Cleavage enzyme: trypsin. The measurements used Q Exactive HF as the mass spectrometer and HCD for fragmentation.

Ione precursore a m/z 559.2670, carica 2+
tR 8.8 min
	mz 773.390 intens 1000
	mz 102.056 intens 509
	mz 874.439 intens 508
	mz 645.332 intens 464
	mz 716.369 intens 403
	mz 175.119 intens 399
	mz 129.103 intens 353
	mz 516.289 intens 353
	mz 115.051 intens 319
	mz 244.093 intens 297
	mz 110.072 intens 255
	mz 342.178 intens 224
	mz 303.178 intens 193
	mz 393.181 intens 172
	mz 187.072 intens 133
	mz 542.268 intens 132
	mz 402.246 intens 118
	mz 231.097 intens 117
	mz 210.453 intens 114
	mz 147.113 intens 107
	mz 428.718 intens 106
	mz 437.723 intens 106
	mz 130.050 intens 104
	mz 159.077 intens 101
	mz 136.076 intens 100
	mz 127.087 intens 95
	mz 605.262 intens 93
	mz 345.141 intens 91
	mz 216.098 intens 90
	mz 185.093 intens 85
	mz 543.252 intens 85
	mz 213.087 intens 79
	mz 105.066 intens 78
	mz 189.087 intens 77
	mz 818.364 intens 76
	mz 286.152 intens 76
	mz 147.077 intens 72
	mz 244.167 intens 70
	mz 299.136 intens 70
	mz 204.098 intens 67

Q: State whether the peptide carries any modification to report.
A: No modification to report.

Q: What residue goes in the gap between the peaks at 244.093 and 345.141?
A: The residue mass of threonine (T) is 101.048, which matches the gap of 101.048.

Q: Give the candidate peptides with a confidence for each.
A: GGETGAENVQR 0.99

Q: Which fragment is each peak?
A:
102.056 Imm-E
115.051 b2
159.077 internal-TG
175.119 y1
187.072 internal-GE
213.087 internal-ET-H2O
216.098 a3
231.097 internal-ET
244.093 b3
286.152 y2-NH3
303.178 y2
342.178 internal-NVQ
345.141 b4
402.246 y3
428.718 y8-H2O++
437.723 y8++
516.289 y4
645.332 y5
716.369 y6
773.390 y7
874.439 y8

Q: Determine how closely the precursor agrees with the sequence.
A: With a calculated m/z of 559.2653, the error comes to +3.1 ppm.

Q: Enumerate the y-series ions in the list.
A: y1, y2, y3, y4, y5, y6, y7 and y8.